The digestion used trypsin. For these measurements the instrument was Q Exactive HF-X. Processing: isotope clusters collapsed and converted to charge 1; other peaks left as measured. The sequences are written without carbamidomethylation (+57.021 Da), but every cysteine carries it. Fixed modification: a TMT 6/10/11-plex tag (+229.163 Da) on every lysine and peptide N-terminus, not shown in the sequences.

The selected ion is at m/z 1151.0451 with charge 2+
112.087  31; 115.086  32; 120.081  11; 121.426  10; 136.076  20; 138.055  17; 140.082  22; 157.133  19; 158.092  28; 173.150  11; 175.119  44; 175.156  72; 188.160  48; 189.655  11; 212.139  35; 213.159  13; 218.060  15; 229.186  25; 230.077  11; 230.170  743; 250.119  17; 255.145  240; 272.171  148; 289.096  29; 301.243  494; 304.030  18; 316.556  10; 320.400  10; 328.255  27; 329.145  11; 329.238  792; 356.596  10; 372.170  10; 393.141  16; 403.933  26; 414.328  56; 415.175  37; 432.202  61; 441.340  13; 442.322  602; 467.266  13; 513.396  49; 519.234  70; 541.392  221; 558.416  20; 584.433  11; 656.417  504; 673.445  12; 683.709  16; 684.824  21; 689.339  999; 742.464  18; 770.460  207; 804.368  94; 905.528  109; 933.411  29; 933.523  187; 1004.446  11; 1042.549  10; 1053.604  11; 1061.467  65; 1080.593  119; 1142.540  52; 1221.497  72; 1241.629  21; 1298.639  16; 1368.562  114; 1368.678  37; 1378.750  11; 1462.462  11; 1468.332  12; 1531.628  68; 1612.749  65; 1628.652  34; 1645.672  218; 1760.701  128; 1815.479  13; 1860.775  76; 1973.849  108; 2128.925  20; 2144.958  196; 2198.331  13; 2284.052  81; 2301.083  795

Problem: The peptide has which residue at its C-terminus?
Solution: Arginine (R)

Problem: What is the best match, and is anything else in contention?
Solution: VLVDNYFCGAEDGLSCPR
Probability: 0.99
Lower-ranked matches: none found

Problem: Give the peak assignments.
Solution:
112.087: immonium R-NH3
120.081: immonium F
136.076: immonium Y
158.092: y1-NH3
175.119: y1
213.159: internal-LV
218.060: internal-CG
230.077: internal-DN
230.170: intact tag
255.145: y2-NH3
272.171: y2
289.096: internal-CGA
301.243: a1
329.145: internal-VDN
329.238: b1
393.141: internal-DNY
414.328: a2
415.175: y3-NH3
432.202: y3
442.322: b2
513.396: a3
519.234: y4
541.392: b3
656.417: b4
689.339: y6
742.464: a5
770.460: b5
804.368: y7
905.528: a6
933.411: y8
933.523: b6
1004.446: y9
1061.467: y10
1080.593: b7
1142.540: precursor-NH3 2+
1221.497: y11
1368.562: y12
1368.678: b10
1531.628: y13
1612.749: b12
1628.652: y14-NH3
1645.672: y14
1760.701: y15
2301.083: precursor

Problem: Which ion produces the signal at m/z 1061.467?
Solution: m/z 1061.467, ion y10, the last 10 residues (GAEDGLSCPR), charge 1+.